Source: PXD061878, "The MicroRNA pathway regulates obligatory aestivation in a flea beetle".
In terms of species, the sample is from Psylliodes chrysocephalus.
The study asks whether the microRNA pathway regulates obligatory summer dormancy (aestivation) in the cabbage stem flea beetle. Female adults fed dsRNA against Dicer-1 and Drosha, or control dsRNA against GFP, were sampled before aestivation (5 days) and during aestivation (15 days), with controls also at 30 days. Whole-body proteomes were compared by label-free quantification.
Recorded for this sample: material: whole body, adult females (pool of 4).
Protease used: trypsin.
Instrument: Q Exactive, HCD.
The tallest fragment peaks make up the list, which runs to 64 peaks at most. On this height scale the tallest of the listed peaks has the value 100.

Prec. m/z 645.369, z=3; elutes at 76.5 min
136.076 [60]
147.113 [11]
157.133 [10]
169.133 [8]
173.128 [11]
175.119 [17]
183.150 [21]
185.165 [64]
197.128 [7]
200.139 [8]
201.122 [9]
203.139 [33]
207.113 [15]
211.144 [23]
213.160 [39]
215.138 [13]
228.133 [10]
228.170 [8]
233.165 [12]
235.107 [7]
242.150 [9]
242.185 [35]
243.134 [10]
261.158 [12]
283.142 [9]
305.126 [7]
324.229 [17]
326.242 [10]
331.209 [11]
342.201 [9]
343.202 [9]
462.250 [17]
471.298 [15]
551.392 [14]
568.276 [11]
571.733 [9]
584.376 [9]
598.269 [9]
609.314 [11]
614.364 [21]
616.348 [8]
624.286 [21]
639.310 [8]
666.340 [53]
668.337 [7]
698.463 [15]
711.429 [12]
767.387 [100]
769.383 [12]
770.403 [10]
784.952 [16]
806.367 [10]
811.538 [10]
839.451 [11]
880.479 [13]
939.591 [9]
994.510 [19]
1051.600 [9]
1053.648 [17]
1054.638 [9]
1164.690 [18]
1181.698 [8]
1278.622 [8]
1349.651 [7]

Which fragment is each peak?
136.076: Y immonium
185.165: a(2)
203.139: y(2)
213.160: b(2)
324.229: b(6)-NH3(2+)
326.242: b(3)
551.392: b(5)
568.276: internal-KEFY
598.269: internal-PLEEE
770.403: y(6)
784.952: b(13)(2+)
994.510: y(8)-H2O
1051.600: b(9)
1164.690: b(10)

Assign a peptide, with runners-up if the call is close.
VILKPLEEELKEFYAL (0.99)